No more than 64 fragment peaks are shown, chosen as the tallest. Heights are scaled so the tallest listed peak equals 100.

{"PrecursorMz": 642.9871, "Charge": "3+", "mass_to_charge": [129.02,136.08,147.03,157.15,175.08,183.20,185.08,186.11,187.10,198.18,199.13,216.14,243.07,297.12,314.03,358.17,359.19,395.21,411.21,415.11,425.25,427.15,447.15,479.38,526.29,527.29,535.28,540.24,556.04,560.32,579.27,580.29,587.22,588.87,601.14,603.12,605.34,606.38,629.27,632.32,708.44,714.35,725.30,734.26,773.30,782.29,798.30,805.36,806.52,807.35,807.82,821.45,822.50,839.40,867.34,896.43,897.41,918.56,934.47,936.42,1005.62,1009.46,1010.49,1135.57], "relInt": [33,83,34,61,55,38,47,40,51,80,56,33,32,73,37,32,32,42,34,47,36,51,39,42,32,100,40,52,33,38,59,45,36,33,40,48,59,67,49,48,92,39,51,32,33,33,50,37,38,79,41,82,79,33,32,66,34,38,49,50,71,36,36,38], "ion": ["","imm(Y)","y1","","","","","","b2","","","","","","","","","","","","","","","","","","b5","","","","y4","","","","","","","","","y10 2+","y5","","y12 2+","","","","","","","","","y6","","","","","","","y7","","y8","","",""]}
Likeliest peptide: EGQYGEEEALLELYRK
Probability correct: 0.99
Other contenders: none found
Elemental formula: C85H131N21O30
Matched intensity: 22%
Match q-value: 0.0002
Protein: DNA-directed RNA polymerase subunit beta (rpoB, Q110H1)
Residues: 218-233
Taxon: Trichodesmium erythraeum
Precursor neutral mass: 1925.939 Da
Residues the ladder does not order: E1-G2, Q3-Y4, L13-R15

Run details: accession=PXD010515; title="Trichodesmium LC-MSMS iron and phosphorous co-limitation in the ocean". This sample is of Trichodesmium erythraeum IMS101 origin. Recorded for this sample: strain: IMS101. Enzyme used for proteolysis: trypsin. Acquisition was done on Orbitrap Fusion. Fragment m/z values are accurate only to about 0.5.